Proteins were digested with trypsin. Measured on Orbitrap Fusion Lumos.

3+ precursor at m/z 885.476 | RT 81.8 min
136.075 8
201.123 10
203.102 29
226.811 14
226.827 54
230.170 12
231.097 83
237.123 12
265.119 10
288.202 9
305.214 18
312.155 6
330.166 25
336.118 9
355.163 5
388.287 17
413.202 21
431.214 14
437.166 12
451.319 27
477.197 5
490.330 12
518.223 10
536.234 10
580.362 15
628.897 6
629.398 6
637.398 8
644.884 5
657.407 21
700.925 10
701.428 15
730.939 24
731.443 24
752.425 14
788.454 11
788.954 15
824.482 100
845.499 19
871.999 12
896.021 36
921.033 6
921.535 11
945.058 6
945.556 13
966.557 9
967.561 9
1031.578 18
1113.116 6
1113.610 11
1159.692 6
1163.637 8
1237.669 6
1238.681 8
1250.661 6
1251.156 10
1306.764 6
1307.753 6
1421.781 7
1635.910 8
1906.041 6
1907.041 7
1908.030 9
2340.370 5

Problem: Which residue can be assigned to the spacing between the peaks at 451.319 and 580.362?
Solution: Gap of 129.043 observed, consistent with residue mass 129.043 for glutamate (E).

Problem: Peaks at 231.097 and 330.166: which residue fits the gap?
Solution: The difference is 99.069, which corresponds to valine (V), residue mass 99.068.

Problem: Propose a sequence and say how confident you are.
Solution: TEVTYGDVTLDFGK(tmtpro)PFEK(tmtpro)
Confidence: firm

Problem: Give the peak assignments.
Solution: 451.319 y1, 580.362 y2, 824.482 y4, 628.897 y5²⁺, 657.407 y6²⁺, 730.939 y7²⁺, 788.454 y8²⁺, 945.058 y11²⁺, 231.097 b2, 330.166 b3, 431.214 b4, 312.155 b3-H2O, 413.202 b4-H2O, 203.102 a2, 201.123 internal-VT, 237.123 internal-TY-CO, 265.119 internal-TY, 336.118 internal-YGD, 437.166 internal-TYGD, 490.330 internal-GK(tmtpro), 637.398 internal-FGK(tmtpro), 752.425 internal-DFGK(tmtpro), 136.075 imm(Y), 305.214 intact tag, 629.398 y5²⁺ 13C, 731.443 y7²⁺ 13C, 788.954 y8²⁺ 13C, 945.556 y11²⁺ 13C

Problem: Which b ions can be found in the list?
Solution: b2, b3 and b4.

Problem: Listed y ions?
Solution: y1, y2, y4, y5, y6, y7, y8 and y11.

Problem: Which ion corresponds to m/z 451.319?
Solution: m/z 451.319 is due to y1, that is, the last residue (K), charge 1+.